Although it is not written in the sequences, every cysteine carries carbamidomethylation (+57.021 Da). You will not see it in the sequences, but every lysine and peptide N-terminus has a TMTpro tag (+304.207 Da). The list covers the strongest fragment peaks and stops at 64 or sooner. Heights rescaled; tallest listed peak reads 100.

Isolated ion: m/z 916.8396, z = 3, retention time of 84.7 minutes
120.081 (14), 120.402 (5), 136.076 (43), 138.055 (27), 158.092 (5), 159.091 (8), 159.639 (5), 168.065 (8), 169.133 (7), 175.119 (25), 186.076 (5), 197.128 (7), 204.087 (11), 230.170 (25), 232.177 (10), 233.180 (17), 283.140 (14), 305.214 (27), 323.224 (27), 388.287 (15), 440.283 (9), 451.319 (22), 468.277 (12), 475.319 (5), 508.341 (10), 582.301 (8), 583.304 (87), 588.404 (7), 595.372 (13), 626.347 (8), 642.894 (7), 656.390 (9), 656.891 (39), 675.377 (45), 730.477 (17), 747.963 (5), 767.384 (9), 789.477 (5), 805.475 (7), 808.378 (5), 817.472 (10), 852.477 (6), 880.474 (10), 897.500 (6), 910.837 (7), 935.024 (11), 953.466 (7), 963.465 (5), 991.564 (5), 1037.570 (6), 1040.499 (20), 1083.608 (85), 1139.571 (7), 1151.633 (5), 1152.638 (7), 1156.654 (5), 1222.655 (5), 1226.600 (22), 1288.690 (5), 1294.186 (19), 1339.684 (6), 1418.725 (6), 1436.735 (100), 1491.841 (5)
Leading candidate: YDPSLKPLSVSYDQATSLR (0.99)
Modifications: only the fixed ones
Formula: C111[13C]14H200N26[15N]4O38
Intensity explained: 63%
Bonds covered: 12 of 18
Measured neutral mass: 2747.497 Da
Fragment assignments: 175.119 = y1+, 675.377 = y6+, 953.466 = y8+, 1040.499 = y9+, 1139.571 = y10+, 1226.600 = y11+, 1339.684 = y12+, 1436.735 = y13+, 935.024 = y14++, 991.564 = y15++, 1083.608 = y17++, 468.277 = b1+, 583.304 = b2+, 767.384 = b4+, 880.474 = b5+, 656.891 = b6++, 805.475 = b9++, 1037.570 = b13++, 158.092 = y1-NH3+, 1418.725 = y13-H2O+, 1222.655 = b17-NH3++, 440.283 = a1+, 852.477 = a5+, 910.837 = p-H2O+++, 730.477 = int PSLK, 136.076 = immonium Y, 305.214 = tag ion

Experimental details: The analysed material came from Homo sapiens. The proteins underwent trypsin digestion. Tandem mass spectra were obtained on Orbitrap Exploris 480 by means of HCD fragmentation.